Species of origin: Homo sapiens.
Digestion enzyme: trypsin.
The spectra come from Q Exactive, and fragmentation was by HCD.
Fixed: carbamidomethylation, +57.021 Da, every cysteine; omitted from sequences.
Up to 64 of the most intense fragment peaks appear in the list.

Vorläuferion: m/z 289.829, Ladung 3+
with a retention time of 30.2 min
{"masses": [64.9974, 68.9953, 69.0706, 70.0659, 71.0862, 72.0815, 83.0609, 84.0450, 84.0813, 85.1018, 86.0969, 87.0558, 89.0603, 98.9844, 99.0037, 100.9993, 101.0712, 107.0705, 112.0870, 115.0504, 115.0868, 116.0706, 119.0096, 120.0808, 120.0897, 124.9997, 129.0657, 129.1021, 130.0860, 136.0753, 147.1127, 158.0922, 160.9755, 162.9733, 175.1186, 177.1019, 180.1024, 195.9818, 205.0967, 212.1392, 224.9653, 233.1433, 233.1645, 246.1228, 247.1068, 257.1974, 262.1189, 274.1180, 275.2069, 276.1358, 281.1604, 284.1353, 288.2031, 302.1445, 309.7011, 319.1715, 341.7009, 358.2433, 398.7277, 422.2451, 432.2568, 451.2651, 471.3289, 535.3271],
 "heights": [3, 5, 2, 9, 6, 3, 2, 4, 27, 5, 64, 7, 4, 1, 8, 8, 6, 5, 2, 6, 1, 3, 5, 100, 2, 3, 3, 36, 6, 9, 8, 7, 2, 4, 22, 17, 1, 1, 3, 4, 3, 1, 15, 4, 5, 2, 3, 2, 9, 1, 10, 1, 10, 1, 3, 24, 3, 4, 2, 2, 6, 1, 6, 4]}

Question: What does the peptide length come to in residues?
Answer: 8 residues in total.

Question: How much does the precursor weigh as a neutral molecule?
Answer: Applying (m/z − 1.00728) × 3 yields 866.465 Da.

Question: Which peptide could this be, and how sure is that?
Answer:
1. AGGFLM(ox)KK (prob. 99%)

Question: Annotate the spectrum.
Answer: Imm-K-NH3 at 84.0813 | Imm-L/I at 86.0969 | a2+ at 101.0712 | Imm-F at 120.0808 | b2+ at 129.0657 | y1-H2O+ at 129.1021 | y1-NH3+ at 130.0860 | y1+ at 147.1127 | a3+ at 158.0922 | y2-H2O+ at 257.1974 | GGF internal at 262.1189 | y2+ at 275.2069 | y5-CH4SO++ at 309.7011 | y5++ at 341.7009 | y3-CH4SO+ at 358.2433 | y3+ at 422.2451 | y4-CH4SO+ at 471.3289 | y4+ at 535.3271

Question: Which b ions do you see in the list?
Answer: b2.

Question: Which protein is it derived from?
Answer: Phosphoglycerate kinase 1 (PGK1, P00558), residues 185 to 192.